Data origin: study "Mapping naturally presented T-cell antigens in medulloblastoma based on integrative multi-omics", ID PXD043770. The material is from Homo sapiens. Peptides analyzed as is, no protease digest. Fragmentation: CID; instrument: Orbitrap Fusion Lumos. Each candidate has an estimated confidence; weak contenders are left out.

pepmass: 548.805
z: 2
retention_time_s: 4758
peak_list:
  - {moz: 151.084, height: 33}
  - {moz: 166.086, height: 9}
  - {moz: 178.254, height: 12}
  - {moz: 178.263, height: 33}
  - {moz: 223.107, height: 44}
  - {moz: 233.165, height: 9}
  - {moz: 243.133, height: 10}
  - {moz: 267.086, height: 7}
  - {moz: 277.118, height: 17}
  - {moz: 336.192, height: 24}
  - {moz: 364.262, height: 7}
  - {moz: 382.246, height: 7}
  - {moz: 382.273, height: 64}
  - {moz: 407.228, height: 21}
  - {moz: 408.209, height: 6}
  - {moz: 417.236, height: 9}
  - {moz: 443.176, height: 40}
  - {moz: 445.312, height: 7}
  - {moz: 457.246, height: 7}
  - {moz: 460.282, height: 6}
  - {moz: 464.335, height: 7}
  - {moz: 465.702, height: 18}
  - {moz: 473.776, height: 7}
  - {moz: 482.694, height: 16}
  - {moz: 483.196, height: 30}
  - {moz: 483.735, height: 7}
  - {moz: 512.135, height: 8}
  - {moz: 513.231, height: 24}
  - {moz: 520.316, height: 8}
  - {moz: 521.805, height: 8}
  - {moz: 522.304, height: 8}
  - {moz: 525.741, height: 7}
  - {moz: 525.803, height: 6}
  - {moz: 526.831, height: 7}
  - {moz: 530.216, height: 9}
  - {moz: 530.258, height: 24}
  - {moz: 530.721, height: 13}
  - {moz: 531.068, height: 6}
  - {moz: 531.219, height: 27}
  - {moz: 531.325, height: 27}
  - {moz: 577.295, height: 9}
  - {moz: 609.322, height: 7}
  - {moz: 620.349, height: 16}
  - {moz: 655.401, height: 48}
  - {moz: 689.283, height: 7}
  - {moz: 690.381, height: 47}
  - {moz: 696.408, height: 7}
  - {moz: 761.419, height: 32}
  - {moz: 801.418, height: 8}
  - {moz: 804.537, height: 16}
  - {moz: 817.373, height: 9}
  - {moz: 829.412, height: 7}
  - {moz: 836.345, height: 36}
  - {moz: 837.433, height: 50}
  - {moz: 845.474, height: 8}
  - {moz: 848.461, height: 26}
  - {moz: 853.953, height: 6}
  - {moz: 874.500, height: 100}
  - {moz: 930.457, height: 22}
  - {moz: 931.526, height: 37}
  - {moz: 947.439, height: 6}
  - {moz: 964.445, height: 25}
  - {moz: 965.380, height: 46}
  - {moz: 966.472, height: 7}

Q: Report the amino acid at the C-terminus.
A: Residue: phenylalanine (F).

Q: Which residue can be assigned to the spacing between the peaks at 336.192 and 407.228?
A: The separation is 71.036, consistent with alanine (A) at residue mass 71.037.

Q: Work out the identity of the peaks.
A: 166.086: y1, 223.107: y2, 336.192: y3, 407.228: y4, 520.316: y5, 577.295: b5, 690.381: b6, 761.419: b7, 874.500: b8, 931.526: b9

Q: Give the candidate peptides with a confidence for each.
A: KYGDLIALGF (0.99)

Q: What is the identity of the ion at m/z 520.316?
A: m/z 520.316 corresponds to y5, i.e. the last 5 residues (IALGF), charge 1+.

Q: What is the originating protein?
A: Long-chain-fatty-acid--CoA ligase ACSBG1 (ACSBG1, Q96GR2), residues 115 to 124.

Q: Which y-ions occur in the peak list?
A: y1, y2, y3, y4 and y5.

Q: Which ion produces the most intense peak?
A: m/z 874.500 is labelled b8, which refers to the first 8 residues (KYGDLIAL), charge 1+.